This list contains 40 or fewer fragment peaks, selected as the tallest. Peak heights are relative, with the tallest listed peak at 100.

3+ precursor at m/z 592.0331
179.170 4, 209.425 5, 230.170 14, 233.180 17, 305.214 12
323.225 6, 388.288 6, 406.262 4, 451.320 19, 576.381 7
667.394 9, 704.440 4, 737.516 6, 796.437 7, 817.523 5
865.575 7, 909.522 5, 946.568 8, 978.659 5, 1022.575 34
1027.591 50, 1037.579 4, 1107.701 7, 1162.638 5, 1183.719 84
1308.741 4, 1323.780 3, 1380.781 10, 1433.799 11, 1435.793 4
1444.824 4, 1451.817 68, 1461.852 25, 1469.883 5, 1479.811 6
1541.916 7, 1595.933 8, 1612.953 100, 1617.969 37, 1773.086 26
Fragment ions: 451.320 = y1 +K(+304.21), 667.394 = y3 +SE, 796.437 = y4 +E, 909.522 = y5 +L, 1037.579 = y6 +Q, 737.516 = b1 +(+304.21)-K(+304.21), 865.575 = b2 +Q, 978.659 = b3 +L, 1107.701 = b4 +E, 1323.780 = b6 +SE, 305.214 = intact tag
Best hit: (+304.21)-K(+304.21)QLESEK(+304.21) [0.90]
Molecular formula: C60[13C]21H139N13[15N]6O23
Calculated mass: 1773.0818 Da
Error: -2.4 ppm
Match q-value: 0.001
Protein's organism: Python bivittatus
Precursor neutral mass: 1773.077 Da
Residues the ladder does not order: S5-E6

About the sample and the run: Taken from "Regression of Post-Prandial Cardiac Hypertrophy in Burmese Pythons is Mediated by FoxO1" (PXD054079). Sample source (organism): Python bivittatus. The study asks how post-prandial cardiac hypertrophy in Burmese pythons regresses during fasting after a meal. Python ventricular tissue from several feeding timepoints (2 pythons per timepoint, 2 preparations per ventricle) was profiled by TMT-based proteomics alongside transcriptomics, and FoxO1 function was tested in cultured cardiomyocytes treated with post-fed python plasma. The sample: material: heart ventricle tissue; mixed: pooled feeding timepoints (TMT multiplex). Proteolysis was carried out with trypsin. Note that the instrument was Q Exactive HF-X. Fragment peaks have been charge-reduced to 1+ wherever their charge could be determined.